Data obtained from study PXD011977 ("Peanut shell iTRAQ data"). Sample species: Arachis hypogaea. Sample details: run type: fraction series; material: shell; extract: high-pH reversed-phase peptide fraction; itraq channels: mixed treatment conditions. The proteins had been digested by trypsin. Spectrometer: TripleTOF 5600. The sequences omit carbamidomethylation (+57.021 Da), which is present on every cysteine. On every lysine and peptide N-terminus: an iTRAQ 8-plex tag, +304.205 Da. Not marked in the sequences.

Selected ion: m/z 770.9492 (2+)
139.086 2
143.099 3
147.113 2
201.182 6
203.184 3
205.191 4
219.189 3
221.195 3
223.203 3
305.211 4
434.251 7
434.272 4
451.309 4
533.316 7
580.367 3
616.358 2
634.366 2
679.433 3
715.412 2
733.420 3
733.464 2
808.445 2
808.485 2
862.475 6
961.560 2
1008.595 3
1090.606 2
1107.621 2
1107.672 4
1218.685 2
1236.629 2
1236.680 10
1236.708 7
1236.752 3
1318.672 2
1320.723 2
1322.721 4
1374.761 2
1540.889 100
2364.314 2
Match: EVTVEVEK
Confidence: almost certain
Formula: C54[13C]14H117N15[15N]2O22
Monoisotopic mass: 1539.8969 Da
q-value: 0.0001
Organism: Arachis hypogaea
Neutral mass: 1539.884 Da
Ions assigned: 580.367 is y2; 679.433 is y3; 808.485 is y4; 1008.595 is y6; 1107.672 is y7; 434.251 is b1; 533.316 is b2; 634.366 is b3; 862.475 is b5; 961.560 is b6; 1090.606 is b7; 616.358 is b3-18